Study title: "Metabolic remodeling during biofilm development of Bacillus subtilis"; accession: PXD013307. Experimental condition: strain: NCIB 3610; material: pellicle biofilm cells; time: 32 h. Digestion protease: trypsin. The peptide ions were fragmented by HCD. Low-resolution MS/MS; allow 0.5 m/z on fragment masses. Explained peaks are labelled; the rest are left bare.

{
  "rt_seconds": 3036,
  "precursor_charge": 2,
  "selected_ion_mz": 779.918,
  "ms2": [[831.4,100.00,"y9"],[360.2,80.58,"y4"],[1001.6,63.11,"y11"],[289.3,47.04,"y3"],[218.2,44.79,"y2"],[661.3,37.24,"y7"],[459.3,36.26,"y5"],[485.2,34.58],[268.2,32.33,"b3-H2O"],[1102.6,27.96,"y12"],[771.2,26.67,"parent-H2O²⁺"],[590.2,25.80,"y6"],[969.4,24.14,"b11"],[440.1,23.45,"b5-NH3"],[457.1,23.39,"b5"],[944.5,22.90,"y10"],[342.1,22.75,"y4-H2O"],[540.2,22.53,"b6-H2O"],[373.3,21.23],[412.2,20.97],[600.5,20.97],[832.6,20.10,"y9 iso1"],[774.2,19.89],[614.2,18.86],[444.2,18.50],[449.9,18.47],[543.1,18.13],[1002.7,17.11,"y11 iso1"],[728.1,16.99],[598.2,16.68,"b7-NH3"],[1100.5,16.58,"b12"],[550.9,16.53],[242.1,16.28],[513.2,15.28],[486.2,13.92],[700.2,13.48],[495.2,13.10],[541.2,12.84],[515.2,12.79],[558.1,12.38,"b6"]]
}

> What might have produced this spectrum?
1) PTSGNTGIGLAMVAAAK | near certain, 99%

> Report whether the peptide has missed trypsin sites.
The peptide contains none.

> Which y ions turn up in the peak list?
y2, y3, y4, y5, y6, y7, y9, y10, y11 and y12.